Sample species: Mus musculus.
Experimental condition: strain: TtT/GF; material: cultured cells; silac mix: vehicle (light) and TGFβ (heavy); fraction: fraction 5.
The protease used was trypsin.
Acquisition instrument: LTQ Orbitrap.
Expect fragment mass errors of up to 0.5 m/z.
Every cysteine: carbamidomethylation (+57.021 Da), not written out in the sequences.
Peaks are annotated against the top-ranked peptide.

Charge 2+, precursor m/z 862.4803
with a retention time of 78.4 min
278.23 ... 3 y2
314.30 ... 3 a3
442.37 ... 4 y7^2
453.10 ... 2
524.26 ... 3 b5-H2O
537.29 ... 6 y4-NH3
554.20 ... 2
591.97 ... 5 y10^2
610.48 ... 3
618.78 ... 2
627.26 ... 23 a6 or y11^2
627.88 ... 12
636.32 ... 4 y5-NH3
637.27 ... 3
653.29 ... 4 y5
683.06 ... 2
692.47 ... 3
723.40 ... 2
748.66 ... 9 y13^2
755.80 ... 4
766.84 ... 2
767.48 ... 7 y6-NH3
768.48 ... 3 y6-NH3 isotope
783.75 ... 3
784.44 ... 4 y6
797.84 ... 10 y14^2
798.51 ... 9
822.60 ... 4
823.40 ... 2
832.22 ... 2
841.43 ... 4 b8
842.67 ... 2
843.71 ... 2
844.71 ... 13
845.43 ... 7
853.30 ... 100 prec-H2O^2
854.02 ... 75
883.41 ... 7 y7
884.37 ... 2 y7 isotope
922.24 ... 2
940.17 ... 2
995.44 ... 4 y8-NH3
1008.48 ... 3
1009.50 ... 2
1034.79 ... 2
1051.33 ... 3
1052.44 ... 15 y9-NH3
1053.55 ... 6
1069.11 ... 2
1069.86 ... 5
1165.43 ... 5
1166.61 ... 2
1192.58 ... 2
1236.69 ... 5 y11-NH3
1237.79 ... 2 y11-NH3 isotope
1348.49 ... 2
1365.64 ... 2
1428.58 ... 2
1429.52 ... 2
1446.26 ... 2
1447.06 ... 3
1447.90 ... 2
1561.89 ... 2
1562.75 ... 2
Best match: EVLEALGEVMVNR(+6)PR(+6) (confidence 0.99)
Modified residues: a heavy SILAC label on R13 and a heavy SILAC label on R15
Precursor error: -1.7 ppm
Matched intensity: 52%
Backbone bonds with an ion: 7 of 14
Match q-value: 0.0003
Protein match: ATP-binding cassette sub-family F member 1 (Abcf1, Q6P542)
Position in protein: 822-836
Precursor neutral mass: 1722.946 Da